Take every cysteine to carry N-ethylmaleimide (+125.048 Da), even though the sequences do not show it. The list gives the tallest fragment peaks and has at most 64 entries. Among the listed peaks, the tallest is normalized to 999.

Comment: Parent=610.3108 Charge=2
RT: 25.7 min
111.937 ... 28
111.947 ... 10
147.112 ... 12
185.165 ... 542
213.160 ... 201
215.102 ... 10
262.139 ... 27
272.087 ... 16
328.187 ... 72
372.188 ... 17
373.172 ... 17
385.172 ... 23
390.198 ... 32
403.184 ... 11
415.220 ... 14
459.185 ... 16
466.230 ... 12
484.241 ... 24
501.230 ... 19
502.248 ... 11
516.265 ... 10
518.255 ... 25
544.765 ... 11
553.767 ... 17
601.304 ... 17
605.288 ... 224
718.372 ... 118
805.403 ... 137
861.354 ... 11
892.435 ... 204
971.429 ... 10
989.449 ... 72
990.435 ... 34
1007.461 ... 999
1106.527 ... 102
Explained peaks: 147.112 -> y1 | 262.139 -> y2 | 390.198 -> y3 | 518.255 -> y4 | 605.288 -> y5 | 718.372 -> y6 | 805.403 -> y7 | 892.435 -> y8 | 1007.461 -> y9 | 1106.527 -> y10 | 553.767 -> y10(2+) | 213.160 -> b2 | 328.187 -> b3 | 415.220 -> b4 | 502.248 -> b5 | 372.188 -> y3-H2O | 373.172 -> y3-NH3 | 501.230 -> y4-NH3 | 989.449 -> y9-H2O | 990.435 -> y9-NH3 | 544.765 -> y10-H2O(2+) | 484.241 -> b5-H2O | 185.165 -> a2 | 601.304 -> prec-H2O(2+) | 215.102 -> internal VD | 403.184 -> internal DSSI | 459.185 -> internal SQQD
Peptide call: LVDSSISQQDK (high)
Modified residues: none
Cleavages seen: 10 of 10
Measured neutral mass: 1218.607 Da

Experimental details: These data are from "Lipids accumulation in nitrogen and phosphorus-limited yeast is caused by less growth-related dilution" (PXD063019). Species in the dataset: Yarrowia lipolytica and Rhodotorula toruloides. Sample details: strain: IFO0880; material: cells; method: label-free data-dependent acquisition, Orbitrap Fusion Lumos. Enzyme: trypsin. The fragmentation method was HCD.